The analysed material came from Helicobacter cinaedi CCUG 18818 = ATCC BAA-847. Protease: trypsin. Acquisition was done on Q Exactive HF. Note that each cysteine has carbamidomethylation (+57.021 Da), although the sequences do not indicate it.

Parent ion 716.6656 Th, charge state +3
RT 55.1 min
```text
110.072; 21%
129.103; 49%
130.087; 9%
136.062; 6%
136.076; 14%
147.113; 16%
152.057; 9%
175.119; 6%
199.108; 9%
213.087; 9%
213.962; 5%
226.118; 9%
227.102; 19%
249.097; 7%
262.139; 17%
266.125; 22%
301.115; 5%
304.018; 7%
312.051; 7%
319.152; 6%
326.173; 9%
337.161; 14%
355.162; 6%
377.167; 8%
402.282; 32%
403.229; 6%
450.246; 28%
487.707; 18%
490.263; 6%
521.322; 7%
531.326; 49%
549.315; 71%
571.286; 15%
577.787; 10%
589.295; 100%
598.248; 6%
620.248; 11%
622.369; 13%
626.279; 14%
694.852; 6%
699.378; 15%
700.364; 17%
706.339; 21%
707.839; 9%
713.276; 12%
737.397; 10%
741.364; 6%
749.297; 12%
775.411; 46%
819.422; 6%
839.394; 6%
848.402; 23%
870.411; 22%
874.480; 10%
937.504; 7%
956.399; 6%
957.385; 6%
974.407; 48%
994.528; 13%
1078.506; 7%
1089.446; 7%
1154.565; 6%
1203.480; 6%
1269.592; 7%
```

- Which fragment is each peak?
  imm H at 110.072, y1-H2O at 129.103, y1-NH3 at 130.087, y1 at 147.113, PE-CO internal at 199.108, DP internal at 213.087, PQ internal at 226.118, PE internal at 227.102, b2-NH3 at 249.097, y2 at 262.139, b2 at 266.125, AND internal at 301.115, b3-H2O at 319.152, VPE internal at 326.173, b3 at 337.161, PQE internal at 355.162, y3 at 377.167, b4 at 450.246, y8 2+ at 487.707, a5 at 521.322, b5 at 549.315, PQENE internal at 598.248, y5 at 620.248, PEVAND internal at 626.279, PQENEN(deam) internal at 713.276, y6 at 749.297, b7 at 775.411, b8 at 874.480, y8-H2O at 956.399, y8-NH3 at 957.385, y8 at 974.407, y10 at 1203.480

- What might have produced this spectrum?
  HQAIVPEVANDPQENEN(deam)DK
P(correct): 0.95

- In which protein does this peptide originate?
  HrgA protein (hrgA, A0AAI8MQ74), residues 79 to 97.

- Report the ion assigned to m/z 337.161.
  The peak at m/z 337.161 is b3: the first 3 residues (HQA), charge 1+.

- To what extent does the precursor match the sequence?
  -0.8 ppm, based on a calculated m/z of 716.6662.

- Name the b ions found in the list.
  b2, b3, b4, b5, b7 and b8.